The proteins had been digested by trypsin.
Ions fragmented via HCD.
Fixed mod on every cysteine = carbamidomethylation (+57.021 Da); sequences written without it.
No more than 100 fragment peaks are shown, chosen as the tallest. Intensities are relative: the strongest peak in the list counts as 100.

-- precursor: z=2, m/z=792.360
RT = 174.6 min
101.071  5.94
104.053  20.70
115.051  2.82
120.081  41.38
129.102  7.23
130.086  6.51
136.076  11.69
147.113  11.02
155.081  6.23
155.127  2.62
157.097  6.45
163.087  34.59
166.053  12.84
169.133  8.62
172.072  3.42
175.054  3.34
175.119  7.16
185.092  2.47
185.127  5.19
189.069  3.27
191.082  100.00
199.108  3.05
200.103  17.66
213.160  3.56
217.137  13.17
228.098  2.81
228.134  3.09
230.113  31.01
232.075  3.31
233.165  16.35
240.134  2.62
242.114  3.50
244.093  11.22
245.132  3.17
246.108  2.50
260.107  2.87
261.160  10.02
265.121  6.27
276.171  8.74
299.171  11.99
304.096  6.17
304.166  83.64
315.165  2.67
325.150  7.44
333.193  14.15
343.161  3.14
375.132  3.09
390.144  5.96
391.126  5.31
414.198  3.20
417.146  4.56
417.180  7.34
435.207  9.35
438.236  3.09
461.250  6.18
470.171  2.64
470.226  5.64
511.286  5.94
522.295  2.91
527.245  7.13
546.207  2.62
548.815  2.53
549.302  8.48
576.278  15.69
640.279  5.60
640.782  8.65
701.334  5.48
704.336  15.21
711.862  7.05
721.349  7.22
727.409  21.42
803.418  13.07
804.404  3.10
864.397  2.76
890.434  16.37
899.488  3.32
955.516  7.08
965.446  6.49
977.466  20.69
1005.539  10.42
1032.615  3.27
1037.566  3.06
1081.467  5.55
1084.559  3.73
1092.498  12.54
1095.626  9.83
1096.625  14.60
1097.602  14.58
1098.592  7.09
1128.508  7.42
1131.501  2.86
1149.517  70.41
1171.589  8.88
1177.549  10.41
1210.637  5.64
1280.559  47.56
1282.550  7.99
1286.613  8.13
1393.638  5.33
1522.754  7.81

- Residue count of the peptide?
  13 residues in total.

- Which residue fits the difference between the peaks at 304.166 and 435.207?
  The residue mass of methionine (M) is 131.040, which matches the gap of 131.041.

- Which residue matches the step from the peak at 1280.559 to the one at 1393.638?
  Between the peaks lies a gap of 113.079, matching leucine or isoleucine (L/I), for which the residue mass is 113.084.

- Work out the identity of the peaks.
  {"y1": 147.113, "y2": 333.193, "y3": 461.250, "y4": 576.278, "y5": 704.336, "y7": 890.434, "y8": 977.466, "y9": 1092.498, "y10": 1149.517, "y11": 1280.559, "y11^2": 640.782, "y12": 1393.638, "b1": 191.082, "b2": 304.166, "b3": 435.207, "y1-H2O": 129.102, "y1-NH3": 130.086, "y10-H2O": 1131.501, "a1": 163.087, "a2": 276.171, "int. MG": 189.069, "int. IM-CO": 217.137, "int. VQ": 228.134, "int. QD": 244.093, "int. IM": 245.132, "int. MGD": 304.096, "int. SVQ": 315.165, "int. VQD": 343.161, "int. MGDS": 391.126, "int. IMGD": 417.180, "Q immonium": 101.071, "M immonium": 104.053, "F immonium": 120.081}

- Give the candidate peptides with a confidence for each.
  [Carbamyl]-FIMGDSSVQDQWK
Posterior probability: 99%
Alternative assignments: none